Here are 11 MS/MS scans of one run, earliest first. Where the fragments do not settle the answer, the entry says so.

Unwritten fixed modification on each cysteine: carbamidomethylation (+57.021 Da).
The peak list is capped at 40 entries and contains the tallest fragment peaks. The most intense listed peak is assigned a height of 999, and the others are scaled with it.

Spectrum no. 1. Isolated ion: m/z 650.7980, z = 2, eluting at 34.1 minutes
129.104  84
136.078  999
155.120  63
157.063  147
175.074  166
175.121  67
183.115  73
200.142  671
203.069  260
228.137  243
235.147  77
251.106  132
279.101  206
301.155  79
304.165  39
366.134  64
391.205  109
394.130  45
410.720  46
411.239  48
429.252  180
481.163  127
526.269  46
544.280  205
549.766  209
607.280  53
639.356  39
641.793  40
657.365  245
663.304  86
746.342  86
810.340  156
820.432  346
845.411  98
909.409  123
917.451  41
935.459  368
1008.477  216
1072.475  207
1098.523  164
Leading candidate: SDYDYLDKD(-h2o)GK
Posterior probability: 85%
Could also be: something unlisted 15%
Monoisotopic mass: 1299.5619 Da | Precursor neutral mass: 1299.581 Da | Residues whose order the peaks leave open: D9-K11
Marked peaks:
129.104  84 "y1-H2O+"
136.078  999 "immonium Y"
155.120  63 "?"
157.063  147 "?"
175.074  166 "a2+"
175.121  67 "?"
183.115  73 "?"
200.142  671 "?"
203.069  260 "b2+"
228.137  243 "?"
235.147  77 "?"
251.106  132 "int DY-CO"
279.101  206 "int DY"
301.155  79 "y3+"
304.165  39 "?"
366.134  64 "b3+"
391.205  109 "?"
394.130  45 "int DYD"
410.720  46 "y7++"
411.239  48 "y4-H2O+"
429.252  180 "y4+"
481.163  127 "b4+"
526.269  46 "y5-H2O+"
544.280  205 "y5+"
549.766  209 "y9++"
607.280  53 "y10++"
639.356  39 "y6-H2O+"
641.793  40 "p-H2O++"
657.365  245 "y6+"
663.304  86 "?"
746.342  86 "?"
810.340  156 "?"
820.432  346 "y7+"
845.411  98 "?"
909.409  123 "?"
917.451  41 "y8-H2O+"
935.459  368 "y8+"
1008.477  216 "?"
1072.475  207 "?"
1098.523  164 "y9+"

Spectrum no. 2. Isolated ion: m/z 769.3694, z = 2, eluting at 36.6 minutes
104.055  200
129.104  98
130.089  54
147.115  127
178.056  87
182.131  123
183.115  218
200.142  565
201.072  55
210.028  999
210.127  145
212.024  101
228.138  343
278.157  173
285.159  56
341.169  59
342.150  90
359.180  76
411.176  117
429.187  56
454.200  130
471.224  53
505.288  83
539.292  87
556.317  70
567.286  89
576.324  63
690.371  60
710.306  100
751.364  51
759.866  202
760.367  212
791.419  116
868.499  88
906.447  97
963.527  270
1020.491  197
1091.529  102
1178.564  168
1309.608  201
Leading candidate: QVMSANDTNANIMK at M+1
Posterior probability: 99%
Monoisotopic mass: 1535.7072 Da | Precursor neutral mass: 1536.724 Da (M+1 peak) | Residues whose order the peaks leave open: Q1-V2, N11-I12
Marked peaks:
104.055  200 "immonium M"
129.104  98 "y1-H2O+"
130.089  54 "y1-NH3+"
147.115  127 "y1+"
178.056  87 "?"
182.131  123 "?"
183.115  218 "?"
200.142  565 "a2+"
201.072  55 "?"
210.028  999 "?"
210.127  145 "b2-H2O+"
212.024  101 "?"
228.138  343 "b2+"
278.157  173 "y2+"
285.159  56 "?"
341.169  59 "b3-H2O+"
342.150  90 "b3-NH3+"
359.180  76 "b3+"
411.176  117 "?"
429.187  56 "b4-NH3+"
454.200  130 "?"
471.224  53 "?"
505.288  83 "y4+"
539.292  87 "?"
556.317  70 "?"
567.286  89 "?"
576.324  63 "y5+"
690.371  60 "y6+"
710.306  100 "?"
751.364  51 "?"
759.866  202 "p-H2O++"
760.367  212 "p-H2O++ isotope"
791.419  116 "y7+"
868.499  88 "?"
906.447  97 "y8+"
963.527  270 "?"
1020.491  197 "y9+"
1091.529  102 "y10+"
1178.564  168 "y11+"
1309.608  201 "y12+"

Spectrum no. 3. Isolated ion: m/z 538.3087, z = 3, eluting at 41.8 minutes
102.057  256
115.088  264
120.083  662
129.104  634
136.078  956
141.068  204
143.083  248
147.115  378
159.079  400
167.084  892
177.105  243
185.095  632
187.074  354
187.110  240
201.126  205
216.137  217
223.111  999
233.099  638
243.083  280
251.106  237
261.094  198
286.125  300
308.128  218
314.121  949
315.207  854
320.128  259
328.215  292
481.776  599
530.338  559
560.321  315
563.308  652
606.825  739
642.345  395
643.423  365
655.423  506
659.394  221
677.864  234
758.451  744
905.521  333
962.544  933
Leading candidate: GEILDKNGEPLANLK at M+2
Posterior probability: 35%
Could also be: something unlisted 65%
Precursor neutral mass: 1611.904 Da (M+2 peak)
Marked peaks:
102.057  256 "?"
115.088  264 "?"
120.083  662 "?"
129.104  634 "?"
136.078  956 "?"
141.068  204 "?"
143.083  248 "?"
147.115  378 "y1+"
159.079  400 "a2+"
167.084  892 "?"
177.105  243 "?"
185.095  632 "?"
187.074  354 "b2+"
187.110  240 "?"
201.126  205 "?"
216.137  217 "?"
223.111  999 "?"
233.099  638 "?"
243.083  280 "?"
251.106  237 "?"
261.094  198 "?"
286.125  300 "?"
308.128  218 "?"
314.121  949 "?"
315.207  854 "?"
320.128  259 "?"
328.215  292 "y6++"
481.776  599 "?"
530.338  559 "?"
560.321  315 "?"
563.308  652 "?"
606.825  739 "?"
642.345  395 "?"
643.423  365 "?"
655.423  506 "y6+"
659.394  221 "?"
677.864  234 "?"
758.451  744 "?"
905.521  333 "?"
962.544  933 "?"

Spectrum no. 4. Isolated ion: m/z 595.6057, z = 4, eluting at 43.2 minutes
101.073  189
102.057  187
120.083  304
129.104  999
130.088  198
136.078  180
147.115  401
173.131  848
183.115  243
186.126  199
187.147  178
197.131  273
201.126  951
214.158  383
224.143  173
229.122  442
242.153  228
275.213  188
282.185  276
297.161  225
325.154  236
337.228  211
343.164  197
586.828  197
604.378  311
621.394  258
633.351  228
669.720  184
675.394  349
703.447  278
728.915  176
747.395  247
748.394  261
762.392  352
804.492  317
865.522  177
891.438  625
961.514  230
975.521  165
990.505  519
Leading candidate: QIIPTQLKPLAENQTVETVKK at M+1
Posterior probability: 90%
Monoisotopic mass: 2377.3581 Da | Taxon: Carnobacterium divergens | Precursor neutral mass: 2378.394 Da (M+1 peak) | Residues whose order the peaks leave open: Q1-I2, P4-K8, P9-Q14, E17-V19
Marked peaks:
101.073  189 "a1+"
102.057  187 "immonium E"
120.083  304 "?"
129.104  999 "y1-H2O+"
130.088  198 "y1-NH3+"
136.078  180 "?"
147.115  401 "y1+"
173.131  848 "?"
183.115  243 "?"
186.126  199 "?"
187.147  178 "?"
197.131  273 "?"
201.126  951 "?"
214.158  383 "a2+"
224.143  173 "b2-H2O+"
229.122  442 "?"
242.153  228 "b2+"
275.213  188 "y2+"
282.185  276 "int PLA"
297.161  225 "?"
325.154  236 "?"
337.228  211 "b3-H2O+"
343.164  197 "?"
586.828  197 "?"
604.378  311 "y5+"
621.394  258 "?"
633.351  228 "?"
669.720  184 "?"
675.394  349 "y18+++"
703.447  278 "y6+"
728.915  176 "y13++"
747.395  247 "?"
748.394  261 "?"
762.392  352 "?"
804.492  317 "y7+"
865.522  177 "?"
891.438  625 "?"
961.514  230 "?"
975.521  165 "?"
990.505  519 "?"

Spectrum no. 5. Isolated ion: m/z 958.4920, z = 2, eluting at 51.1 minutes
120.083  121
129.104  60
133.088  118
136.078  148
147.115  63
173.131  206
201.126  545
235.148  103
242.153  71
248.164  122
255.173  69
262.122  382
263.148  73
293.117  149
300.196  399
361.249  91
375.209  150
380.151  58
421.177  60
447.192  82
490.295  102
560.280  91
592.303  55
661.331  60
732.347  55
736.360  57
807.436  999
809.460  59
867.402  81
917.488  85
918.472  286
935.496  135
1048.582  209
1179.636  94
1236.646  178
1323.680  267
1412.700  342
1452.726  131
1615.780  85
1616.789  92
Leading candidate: SLVYESGMIQPGYEITK at M+1
Posterior probability: 99%
Monoisotopic mass: 1913.9445 Da | Taxon: Carnobacterium divergens | Precursor neutral mass: 1914.969 Da (M+1 peak) | Residues whose order the peaks leave open: S1-L2, P11-Y13
Marked peaks:
120.083  121 "?"
129.104  60 "y1-H2O+"
133.088  118 "?"
136.078  148 "immonium Y"
147.115  63 "y1+"
173.131  206 "a2+"
201.126  545 "b2+"
235.148  103 "?"
242.153  71 "int IQ"
248.164  122 "y2+"
255.173  69 "?"
262.122  382 "?"
263.148  73 "?"
293.117  149 "int YE"
300.196  399 "b3+"
361.249  91 "y3+"
375.209  150 "?"
380.151  58 "int YES"
421.177  60 "?"
447.192  82 "int PGYE"
490.295  102 "y4+"
560.280  91 "int PGYEI"
592.303  55 "b5+"
661.331  60 "b6-H2O+"
732.347  55 "?"
736.360  57 "b7+"
807.436  999 "y7+"
809.460  59 "?"
867.402  81 "b8+"
917.488  85 "y8-H2O+"
918.472  286 "y8-NH3+"
935.496  135 "y8+"
1048.582  209 "y9+"
1179.636  94 "?"
1236.646  178 "y11+"
1323.680  267 "y12+"
1412.700  342 "?"
1452.726  131 "y13+"
1615.780  85 "y14+"
1616.789  92 "y14+ isotope"

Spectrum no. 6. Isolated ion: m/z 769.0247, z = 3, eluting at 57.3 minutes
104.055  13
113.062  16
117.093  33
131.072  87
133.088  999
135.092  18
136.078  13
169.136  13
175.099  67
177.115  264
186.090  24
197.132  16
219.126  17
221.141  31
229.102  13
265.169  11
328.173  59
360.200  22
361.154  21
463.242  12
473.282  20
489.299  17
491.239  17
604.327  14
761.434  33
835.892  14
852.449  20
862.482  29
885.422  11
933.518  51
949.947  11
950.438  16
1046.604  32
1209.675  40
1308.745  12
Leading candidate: ANGYEVDDEMTNIFTDWRK at M+1
Posterior probability: 90%
Monoisotopic mass: 2303.0165 Da | Taxon: Carnobacterium divergens | Precursor neutral mass: 2304.052 Da (M+1 peak) | Residues whose order the peaks leave open: A1-N2, G3-Y4, D7-I13, F14-T15, W17-K19
Marked peaks:
104.055  13 "immonium M"
113.062  16 "?"
117.093  33 "?"
131.072  87 "?"
133.088  999 "?"
135.092  18 "?"
136.078  13 "immonium Y"
169.136  13 "?"
175.099  67 "?"
177.115  264 "?"
186.090  24 "b2+"
197.132  16 "?"
219.126  17 "?"
221.141  31 "?"
229.102  13 "?"
265.169  11 "?"
328.173  59 "?"
360.200  22 "?"
361.154  21 "?"
463.242  12 "?"
473.282  20 "?"
489.299  17 "y3+"
491.239  17 "?"
604.327  14 "y4+"
761.434  33 "?"
835.892  14 "y13++"
852.449  20 "y6+"
862.482  29 "?"
885.422  11 "y14++"
933.518  51 "?"
949.947  11 "y15++"
950.438  16 "?"
1046.604  32 "?"
1209.675  40 "?"
1308.745  12 "?"

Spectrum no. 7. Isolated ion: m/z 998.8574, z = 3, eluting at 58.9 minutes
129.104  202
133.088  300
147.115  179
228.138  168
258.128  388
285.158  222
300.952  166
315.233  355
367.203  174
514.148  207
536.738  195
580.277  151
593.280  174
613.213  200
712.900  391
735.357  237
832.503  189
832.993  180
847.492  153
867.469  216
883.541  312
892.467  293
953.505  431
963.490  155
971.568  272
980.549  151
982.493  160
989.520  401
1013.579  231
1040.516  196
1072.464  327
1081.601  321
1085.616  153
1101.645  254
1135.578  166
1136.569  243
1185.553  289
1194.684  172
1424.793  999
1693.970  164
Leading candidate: MHGFEAEGAAAIVQGVPIENPETIATAIR at M+2
Posterior probability: 60%
Could also be: something unlisted 40%
Precursor neutral mass: 2993.550 Da (M+2 peak)
Marked peaks:
129.104  202 "?"
133.088  300 "?"
147.115  179 "?"
228.138  168 "?"
258.128  388 "?"
285.158  222 "int VQG"
300.952  166 "?"
315.233  355 "?"
367.203  174 "?"
514.148  207 "?"
536.738  195 "b11++"
580.277  151 "?"
593.280  174 "b12++"
613.213  200 "?"
712.900  391 "y13++"
735.357  237 "b15++"
832.503  189 "?"
832.993  180 "?"
847.492  153 "?"
867.469  216 "?"
883.541  312 "?"
892.467  293 "?"
953.505  431 "?"
963.490  155 "?"
971.568  272 "y9+"
980.549  151 "?"
982.493  160 "?"
989.520  401 "?"
1013.579  231 "?"
1040.516  196 "?"
1072.464  327 "b11+"
1081.601  321 "?"
1085.616  153 "y10+"
1101.645  254 "?"
1135.578  166 "?"
1136.569  243 "?"
1185.553  289 "b12+"
1194.684  172 "?"
1424.793  999 "y13+"
1693.970  164 "?"

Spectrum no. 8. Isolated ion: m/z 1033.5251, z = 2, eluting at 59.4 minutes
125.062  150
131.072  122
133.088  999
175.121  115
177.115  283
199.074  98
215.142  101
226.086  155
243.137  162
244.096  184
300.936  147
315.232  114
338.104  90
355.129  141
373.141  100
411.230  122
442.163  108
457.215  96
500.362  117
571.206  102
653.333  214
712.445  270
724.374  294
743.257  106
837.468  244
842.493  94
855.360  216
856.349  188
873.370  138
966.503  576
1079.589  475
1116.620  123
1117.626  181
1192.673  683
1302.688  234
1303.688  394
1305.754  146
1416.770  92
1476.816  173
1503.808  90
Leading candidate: ENESEGNILIELANQTYK at M+1
Posterior probability: 99%
Monoisotopic mass: 2064.0011 Da | Taxon: Carnobacterium divergens | Precursor neutral mass: 2065.036 Da (M+1 peak) | Residues whose order the peaks leave open: E1-N2, S4-E5, G6-N7, E11-L12, N14-Q15, T16-K18
Marked peaks:
125.062  150 "?"
131.072  122 "?"
133.088  999 "?"
175.121  115 "?"
177.115  283 "?"
199.074  98 "?"
215.142  101 "int IE-CO"
226.086  155 "b2-H2O+"
243.137  162 "int IE"
244.096  184 "b2+"
300.936  147 "?"
315.232  114 "?"
338.104  90 "?"
355.129  141 "b3-H2O+"
373.141  100 "b3+"
411.230  122 "y3+"
442.163  108 "b4-H2O+"
457.215  96 "?"
500.362  117 "?"
571.206  102 "b5-H2O+"
653.333  214 "y5+"
712.445  270 "?"
724.374  294 "y6+"
743.257  106 "b7-NH3+"
837.468  244 "?"
842.493  94 "?"
855.360  216 "b8-H2O+"
856.349  188 "b8-NH3+"
873.370  138 "b8+"
966.503  576 "y8+"
1079.589  475 "y9+"
1116.620  123 "?"
1117.626  181 "?"
1192.673  683 "y10+"
1302.688  234 "?"
1303.688  394 "?"
1305.754  146 "y11+"
1416.770  92 "?"
1476.816  173 "y13+"
1503.808  90 "?"

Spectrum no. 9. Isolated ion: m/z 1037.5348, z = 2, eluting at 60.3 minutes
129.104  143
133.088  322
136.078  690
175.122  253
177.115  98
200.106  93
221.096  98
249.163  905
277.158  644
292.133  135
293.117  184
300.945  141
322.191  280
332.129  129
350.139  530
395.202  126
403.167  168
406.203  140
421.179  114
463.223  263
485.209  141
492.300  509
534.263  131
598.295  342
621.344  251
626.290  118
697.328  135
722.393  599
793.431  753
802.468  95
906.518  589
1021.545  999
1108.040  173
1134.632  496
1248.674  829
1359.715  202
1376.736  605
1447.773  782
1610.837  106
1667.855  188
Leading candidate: LYEGYAQNLDLATEGLFR at M+1
Posterior probability: 50%
Could also be: LYEGYAQNLDIATEGLFR at M+1 50%
I/L variants: identical fragment masses.
Precursor neutral mass: 2073.055 Da (M+1 peak)
Marked peaks, assuming the first:
129.104  143 "?"
133.088  322 "?"
136.078  690 "immonium Y"
175.122  253 "y1+"
177.115  98 "?"
200.106  93 "int AQ"
221.096  98 "int GY"
249.163  905 "a2+"
277.158  644 "b2+"
292.133  135 "int GYA"
293.117  184 "int YE"
300.945  141 "?"
322.191  280 "y2+"
332.129  129 "int YEG-H2O"
350.139  530 "int YEG"
395.202  126 "?"
403.167  168 "?"
406.203  140 "b3+"
421.179  114 "int EGYA"
463.223  263 "b4+"
485.209  141 "?"
492.300  509 "y4+"
534.263  131 "?"
598.295  342 "a5+"
621.344  251 "y5+"
626.290  118 "b5+"
697.328  135 "b6+"
722.393  599 "y6+"
793.431  753 "y7+"
802.468  95 "?"
906.518  589 "y8+"
1021.545  999 "y9+"
1108.040  173 "?"
1134.632  496 "y10+"
1248.674  829 "y11+"
1359.715  202 "y12-NH3+"
1376.736  605 "y12+"
1447.773  782 "y13+"
1610.837  106 "y14+"
1667.855  188 "y15+"

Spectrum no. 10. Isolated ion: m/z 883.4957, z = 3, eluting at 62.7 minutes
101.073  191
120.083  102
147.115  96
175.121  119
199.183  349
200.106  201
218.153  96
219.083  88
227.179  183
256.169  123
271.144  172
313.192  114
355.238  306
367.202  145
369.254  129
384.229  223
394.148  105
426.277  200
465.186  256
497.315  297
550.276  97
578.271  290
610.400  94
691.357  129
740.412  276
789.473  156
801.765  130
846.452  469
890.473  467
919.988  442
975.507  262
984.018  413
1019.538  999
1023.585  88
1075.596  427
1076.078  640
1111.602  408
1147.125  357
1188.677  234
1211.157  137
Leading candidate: LIQAALAQFPDLEVDVSRYPFVR at M+1
Posterior probability: 99%
Monoisotopic mass: 2646.4170 Da | Precursor neutral mass: 2647.465 Da (M+1 peak) | Residues whose order the peaks leave open: P10-D11, L12-D15, V16-V22
Marked peaks:
101.073  191 "immonium Q"
120.083  102 "immonium F"
147.115  96 "?"
175.121  119 "y1+"
199.183  349 "a2+"
200.106  201 "int QA"
218.153  96 "?"
219.083  88 "?"
227.179  183 "b2+"
256.169  123 "int AAL"
271.144  172 "int QAA"
313.192  114 "int IQA"
355.238  306 "b3+"
367.202  145 "?"
369.254  129 "?"
384.229  223 "int IQAA"
394.148  105 "?"
426.277  200 "b4+"
465.186  256 "?"
497.315  297 "b5+"
550.276  97 "?"
578.271  290 "?"
610.400  94 "b6+"
691.357  129 "?"
740.412  276 "y12++"
789.473  156 "?"
801.765  130 "?"
846.452  469 "y14++"
890.473  467 "?"
919.988  442 "y15++"
975.507  262 "y16-NH3++"
984.018  413 "y16++"
1019.538  999 "y17++"
1023.585  88 "y8+"
1075.596  427 "?"
1076.078  640 "y18++"
1111.602  408 "y19++"
1147.125  357 "y20++"
1188.677  234 "?"
1211.157  137 "y21++"

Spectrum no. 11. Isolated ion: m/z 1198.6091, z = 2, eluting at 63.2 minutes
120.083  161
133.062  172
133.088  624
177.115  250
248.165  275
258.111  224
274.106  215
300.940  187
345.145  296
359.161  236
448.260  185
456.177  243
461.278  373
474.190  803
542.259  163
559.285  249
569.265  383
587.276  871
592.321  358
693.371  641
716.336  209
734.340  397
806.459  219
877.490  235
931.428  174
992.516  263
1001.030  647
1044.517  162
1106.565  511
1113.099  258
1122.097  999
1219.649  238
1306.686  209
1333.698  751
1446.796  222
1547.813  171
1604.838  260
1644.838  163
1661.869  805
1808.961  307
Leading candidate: DTGAELFGGTINLNDALTMNVTK at M+1
Posterior probability: 99%
Monoisotopic mass: 2394.1737 Da | Taxon: Carnobacterium divergens | Precursor neutral mass: 2395.204 Da (M+1 peak) | Residues whose order the peaks leave open: D1-G3, N20-V21, T22-K23
Marked peaks:
120.083  161 "immonium F"
133.062  172 "?"
133.088  624 "?"
177.115  250 "?"
248.165  275 "y2+"
258.111  224 "int GAE"
274.106  215 "b3+"
300.940  187 "?"
345.145  296 "b4+"
359.161  236 "int TGAE"
448.260  185 "?"
456.177  243 "b5-H2O+"
461.278  373 "y4+"
474.190  803 "b5+"
542.259  163 "?"
559.285  249 "?"
569.265  383 "b6-H2O+"
587.276  871 "b6+"
592.321  358 "y5+"
693.371  641 "y6+"
716.336  209 "b7-H2O+"
734.340  397 "b7+"
806.459  219 "y7+"
877.490  235 "y8+"
931.428  174 "b10-H2O+"
992.516  263 "y9+"
1001.030  647 "?"
1044.517  162 "b11-H2O+"
1106.565  511 "y10+"
1113.099  258 "?"
1122.097  999 "?"
1219.649  238 "y11+"
1306.686  209 "?"
1333.698  751 "y12+"
1446.796  222 "y13+"
1547.813  171 "y14+"
1604.838  260 "y15+"
1644.838  163 "y16-NH3+"
1661.869  805 "y16+"
1808.961  307 "y17+"

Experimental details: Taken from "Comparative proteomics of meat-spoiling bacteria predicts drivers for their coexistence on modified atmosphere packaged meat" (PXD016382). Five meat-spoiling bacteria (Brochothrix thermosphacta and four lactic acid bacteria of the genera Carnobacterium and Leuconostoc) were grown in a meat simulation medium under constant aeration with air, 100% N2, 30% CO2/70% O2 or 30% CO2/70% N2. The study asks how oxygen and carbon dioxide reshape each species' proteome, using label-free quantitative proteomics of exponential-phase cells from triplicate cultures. Experimental condition: material: bacterial cells; medium: meat simulation medium; time: exponential growth phase. Digestion: trypsin. These are HCD spectra acquired on Q Exactive HF-X.